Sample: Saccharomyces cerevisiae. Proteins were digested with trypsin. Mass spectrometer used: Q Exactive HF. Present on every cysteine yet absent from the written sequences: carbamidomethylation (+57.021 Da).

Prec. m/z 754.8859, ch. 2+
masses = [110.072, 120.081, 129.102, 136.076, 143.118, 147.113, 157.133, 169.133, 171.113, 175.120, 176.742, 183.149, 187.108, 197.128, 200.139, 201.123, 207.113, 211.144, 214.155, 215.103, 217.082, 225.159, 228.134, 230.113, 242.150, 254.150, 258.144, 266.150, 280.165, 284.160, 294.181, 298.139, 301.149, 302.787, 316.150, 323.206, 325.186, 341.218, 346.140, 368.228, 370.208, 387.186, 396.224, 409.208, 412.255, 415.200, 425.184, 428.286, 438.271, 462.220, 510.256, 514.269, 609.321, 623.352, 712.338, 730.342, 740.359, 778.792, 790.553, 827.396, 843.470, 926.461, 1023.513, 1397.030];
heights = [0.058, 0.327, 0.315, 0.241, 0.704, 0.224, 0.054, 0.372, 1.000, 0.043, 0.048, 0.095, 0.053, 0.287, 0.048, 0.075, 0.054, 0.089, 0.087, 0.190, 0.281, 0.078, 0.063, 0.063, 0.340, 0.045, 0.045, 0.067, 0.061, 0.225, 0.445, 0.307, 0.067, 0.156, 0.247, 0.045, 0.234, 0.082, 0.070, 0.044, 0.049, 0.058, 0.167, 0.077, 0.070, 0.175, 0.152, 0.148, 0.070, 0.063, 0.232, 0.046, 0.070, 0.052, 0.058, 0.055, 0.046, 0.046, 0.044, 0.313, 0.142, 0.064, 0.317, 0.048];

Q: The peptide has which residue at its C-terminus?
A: Residue: lysine (K).

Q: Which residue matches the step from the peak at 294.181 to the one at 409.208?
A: The spacing of 115.027 matches aspartate (D), whose residue mass is 115.027.

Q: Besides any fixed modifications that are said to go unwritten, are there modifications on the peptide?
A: None to report.

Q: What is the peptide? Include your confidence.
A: VAVDTPVSMVTDFK (confidence 99%)

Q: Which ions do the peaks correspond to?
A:
120.081,Imm-F
129.102,y1-H2O
143.118,a2
147.113,y1
171.113,b2
266.150,PVS-H2O internal
284.160,PVS internal
294.181,y2
298.139,VDT-H2O internal
316.150,VDT internal
387.186,AVDT internal
409.208,y3
415.200,PVSM internal
510.256,y4
514.269,PVSMV internal
609.321,y5
740.359,y6
827.396,y7
926.461,y8
1023.513,y9

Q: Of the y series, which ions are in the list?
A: y1, y2, y3, y4, y5, y6, y7, y8 and y9.

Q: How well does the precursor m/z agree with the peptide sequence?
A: Calculation gives m/z 754.8869, hence an error of -1.3 ppm.

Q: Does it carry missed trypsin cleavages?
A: Missed cleavages: none.

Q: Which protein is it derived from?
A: Adenylyl cyclase-associated protein (SRV2, P17555), residues 180 to 193.